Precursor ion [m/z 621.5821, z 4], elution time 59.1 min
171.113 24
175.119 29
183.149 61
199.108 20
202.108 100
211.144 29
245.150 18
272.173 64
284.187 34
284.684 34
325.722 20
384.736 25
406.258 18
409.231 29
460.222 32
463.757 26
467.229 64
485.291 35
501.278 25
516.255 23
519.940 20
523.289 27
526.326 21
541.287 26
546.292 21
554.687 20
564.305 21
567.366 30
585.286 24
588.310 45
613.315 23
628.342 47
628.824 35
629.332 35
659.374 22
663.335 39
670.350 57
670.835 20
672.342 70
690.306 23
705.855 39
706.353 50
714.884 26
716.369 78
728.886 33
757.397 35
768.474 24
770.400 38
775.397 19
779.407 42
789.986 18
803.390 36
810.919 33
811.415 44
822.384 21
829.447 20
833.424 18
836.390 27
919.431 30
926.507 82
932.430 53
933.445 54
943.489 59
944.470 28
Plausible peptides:
* RRIDLELGC[Propionamide]ESLTPIQSPQTR (65%)
Fragment ions:
  175.119 y1
  463.757 y8(2+)
  501.278 y4
  519.940 b13(3+)
  523.289 internal PIQSP
  564.305 b9(2+)
  588.310 y5
  628.824 b10(2+)
  663.335 b11-18(2+)
  670.350 y12-17(2+)
  672.342 b11(2+)
  716.369 y6
  728.886 b12(2+)
  770.400 b20(3+)
  779.407 b13(2+)
  829.447 y7
  926.507 y8

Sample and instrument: The sample derives from Ectocarpus siliculosus. Sample conditions: strain: Ec32; material: histones from isolated nuclei; extract: acid-extracted histones, SDS-PAGE gel band, protease digest. Protease used: trypsin. Acquired on Q Exactive HF-X with HCD.